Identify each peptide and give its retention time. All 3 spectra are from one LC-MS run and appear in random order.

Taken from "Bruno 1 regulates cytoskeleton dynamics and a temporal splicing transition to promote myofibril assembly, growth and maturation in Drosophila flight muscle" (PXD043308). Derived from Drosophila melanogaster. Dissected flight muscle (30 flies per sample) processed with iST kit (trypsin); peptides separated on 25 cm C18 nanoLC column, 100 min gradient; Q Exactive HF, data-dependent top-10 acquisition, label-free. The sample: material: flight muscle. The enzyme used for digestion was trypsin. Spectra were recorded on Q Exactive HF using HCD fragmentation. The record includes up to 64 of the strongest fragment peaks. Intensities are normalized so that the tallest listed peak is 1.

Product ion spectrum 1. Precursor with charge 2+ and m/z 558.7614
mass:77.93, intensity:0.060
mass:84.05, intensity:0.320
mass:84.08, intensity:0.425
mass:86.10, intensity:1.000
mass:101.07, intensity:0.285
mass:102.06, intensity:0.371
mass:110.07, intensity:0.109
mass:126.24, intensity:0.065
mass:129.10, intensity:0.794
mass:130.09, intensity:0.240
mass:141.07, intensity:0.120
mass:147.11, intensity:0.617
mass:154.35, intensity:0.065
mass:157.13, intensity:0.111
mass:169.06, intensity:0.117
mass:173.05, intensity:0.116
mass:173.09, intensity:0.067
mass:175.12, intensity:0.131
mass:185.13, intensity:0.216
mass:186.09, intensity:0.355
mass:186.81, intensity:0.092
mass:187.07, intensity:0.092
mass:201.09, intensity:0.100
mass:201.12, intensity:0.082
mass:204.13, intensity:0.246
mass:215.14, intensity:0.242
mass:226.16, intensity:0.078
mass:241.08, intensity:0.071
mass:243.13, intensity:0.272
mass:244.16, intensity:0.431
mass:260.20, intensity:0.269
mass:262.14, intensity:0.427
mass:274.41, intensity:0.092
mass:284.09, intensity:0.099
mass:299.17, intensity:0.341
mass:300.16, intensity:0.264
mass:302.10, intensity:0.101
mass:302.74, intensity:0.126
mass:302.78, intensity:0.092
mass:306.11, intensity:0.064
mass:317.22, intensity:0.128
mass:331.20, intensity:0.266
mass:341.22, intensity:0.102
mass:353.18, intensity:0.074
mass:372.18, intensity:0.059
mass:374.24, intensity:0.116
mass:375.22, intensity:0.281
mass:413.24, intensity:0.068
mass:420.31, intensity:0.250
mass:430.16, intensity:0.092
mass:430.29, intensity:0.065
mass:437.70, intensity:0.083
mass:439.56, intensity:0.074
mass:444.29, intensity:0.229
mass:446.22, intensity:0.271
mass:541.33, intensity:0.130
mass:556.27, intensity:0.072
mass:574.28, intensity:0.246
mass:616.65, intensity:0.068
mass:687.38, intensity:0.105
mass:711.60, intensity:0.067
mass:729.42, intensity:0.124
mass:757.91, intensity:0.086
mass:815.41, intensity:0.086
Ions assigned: 147.11 [y1] | 244.16 [y2] | 331.20 [y3] | 446.22 [y4] | 574.28 [y5] | 687.38 [y6] | 815.41 [y7] | 173.05 [b2] | 302.10 [b3] | 430.16 [b4] | 129.10 [y1-H2O] | 130.09 [y1-NH3] | 226.16 [y2-H2O] | 556.27 [y5-H2O] | 284.09 [b3-H2O] | 84.05 [imm E-H2O] | 84.08 [imm K-NH3] | 86.10 [imm L/I] | 101.07 [imm Q] | 102.06 [imm E]
Ranked matches: {"DGEQIQN(deam)SPK": "98%"}
RT (min): 22.5

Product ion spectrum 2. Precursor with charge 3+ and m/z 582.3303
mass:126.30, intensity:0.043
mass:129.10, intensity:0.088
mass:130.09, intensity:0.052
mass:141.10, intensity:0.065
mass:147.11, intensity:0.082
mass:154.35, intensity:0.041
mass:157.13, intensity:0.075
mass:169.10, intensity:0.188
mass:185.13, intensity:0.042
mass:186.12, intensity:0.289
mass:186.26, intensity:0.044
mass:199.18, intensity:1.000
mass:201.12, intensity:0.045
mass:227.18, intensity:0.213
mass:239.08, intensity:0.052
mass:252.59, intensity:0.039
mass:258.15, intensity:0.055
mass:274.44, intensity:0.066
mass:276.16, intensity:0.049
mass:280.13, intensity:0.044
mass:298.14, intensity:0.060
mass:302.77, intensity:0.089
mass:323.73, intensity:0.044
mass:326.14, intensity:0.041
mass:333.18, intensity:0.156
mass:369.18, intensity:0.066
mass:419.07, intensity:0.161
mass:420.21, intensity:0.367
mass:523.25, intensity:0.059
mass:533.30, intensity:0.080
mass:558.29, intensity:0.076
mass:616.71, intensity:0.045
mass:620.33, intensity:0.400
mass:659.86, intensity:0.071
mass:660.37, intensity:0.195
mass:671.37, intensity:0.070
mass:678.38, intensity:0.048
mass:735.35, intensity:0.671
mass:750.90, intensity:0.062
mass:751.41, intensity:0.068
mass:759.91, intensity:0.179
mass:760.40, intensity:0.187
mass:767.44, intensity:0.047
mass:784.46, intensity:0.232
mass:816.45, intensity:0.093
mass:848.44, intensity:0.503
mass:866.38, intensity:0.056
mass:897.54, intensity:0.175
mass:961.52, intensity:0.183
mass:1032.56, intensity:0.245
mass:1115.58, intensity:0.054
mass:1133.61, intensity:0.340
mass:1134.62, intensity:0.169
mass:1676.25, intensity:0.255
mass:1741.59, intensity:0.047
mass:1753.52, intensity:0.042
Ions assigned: 147.11 [y1] | 276.16 [y2] | 333.18 [y3] | 420.21 [y4] | 533.30 [y5] | 620.33 [y6] | 735.35 [y7] | 848.44 [y8] | 961.52 [y9] | 1032.56 [y10] | 1133.61 [y11] | 659.86 [y12++] | 759.91 [y14++] | 816.45 [y15++] | 227.18 [b2] | 784.46 [b7] | 897.54 [b8] | 129.10 [y1-H2O] | 130.09 [y1-NH3] | 258.15 [y2-H2O] | 1115.58 [y11-H2O] | 750.90 [y14-H2O++] | 751.41 [y14-NH3++] | 767.44 [b7-NH3] | 199.18 [a2] | 157.13 [int LA-CO] | 185.13 [int LA] | 201.12 [int SL] | 760.40 [y14++ isotope]
Ranked matches: {"LLAEK(cam)TALLDSLSGEK": "90%"}
RT (min): 55.4

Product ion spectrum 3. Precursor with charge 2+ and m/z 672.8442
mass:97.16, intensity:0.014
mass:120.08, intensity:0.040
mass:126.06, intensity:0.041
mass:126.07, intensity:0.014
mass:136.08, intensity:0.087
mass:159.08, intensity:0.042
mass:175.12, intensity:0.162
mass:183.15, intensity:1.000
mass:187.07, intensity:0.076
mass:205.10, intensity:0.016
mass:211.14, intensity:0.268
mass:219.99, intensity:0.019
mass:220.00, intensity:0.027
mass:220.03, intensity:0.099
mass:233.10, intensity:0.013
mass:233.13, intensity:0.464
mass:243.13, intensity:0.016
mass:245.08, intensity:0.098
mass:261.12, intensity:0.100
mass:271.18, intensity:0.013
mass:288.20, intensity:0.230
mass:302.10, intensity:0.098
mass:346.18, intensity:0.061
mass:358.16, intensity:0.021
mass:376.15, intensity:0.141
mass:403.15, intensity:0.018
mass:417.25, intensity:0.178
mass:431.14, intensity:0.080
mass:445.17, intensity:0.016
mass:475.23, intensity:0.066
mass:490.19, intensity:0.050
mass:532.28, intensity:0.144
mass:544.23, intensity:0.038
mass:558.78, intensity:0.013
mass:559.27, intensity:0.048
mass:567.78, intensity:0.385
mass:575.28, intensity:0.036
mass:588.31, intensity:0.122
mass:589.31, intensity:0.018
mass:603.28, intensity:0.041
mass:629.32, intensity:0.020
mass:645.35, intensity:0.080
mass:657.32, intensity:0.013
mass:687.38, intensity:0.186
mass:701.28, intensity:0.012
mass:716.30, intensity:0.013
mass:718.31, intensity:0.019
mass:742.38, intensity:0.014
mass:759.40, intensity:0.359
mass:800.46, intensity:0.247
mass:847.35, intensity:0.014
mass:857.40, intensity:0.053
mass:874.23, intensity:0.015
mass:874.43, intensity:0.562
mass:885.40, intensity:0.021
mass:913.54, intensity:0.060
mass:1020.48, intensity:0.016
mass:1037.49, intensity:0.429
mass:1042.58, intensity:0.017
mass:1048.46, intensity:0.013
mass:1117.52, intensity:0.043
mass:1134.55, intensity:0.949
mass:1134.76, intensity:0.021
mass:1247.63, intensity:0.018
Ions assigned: 175.12 [y1] | 288.20 [y2] | 417.25 [y3] | 532.28 [y4] | 645.35 [y5] | 759.40 [y6] | 874.43 [y7] | 1037.49 [y8] | 1134.55 [y9] | 567.78 [y9++] | 1247.63 [y10] | 211.14 [b2] | 271.18 [y2-NH3] | 742.38 [y6-NH3] | 857.40 [y7-NH3] | 1117.52 [y9-NH3] | 558.78 [y9-H2O++] | 559.27 [y9-NH3++] | 183.15 [a2] | 233.13 [int PY-CO] | 243.13 [int EL] | 245.08 [int DE] | 261.12 [int PY] | 358.16 [int LDE] | 376.15 [int PYD] | 490.19 [int PYDN] | 603.28 [int PYDNL] | 718.31 [int PYDNLD] | 136.08 [imm Y]
Ranked matches: {"PLPYDNLDELR": "99%"}
RT (min): 56.7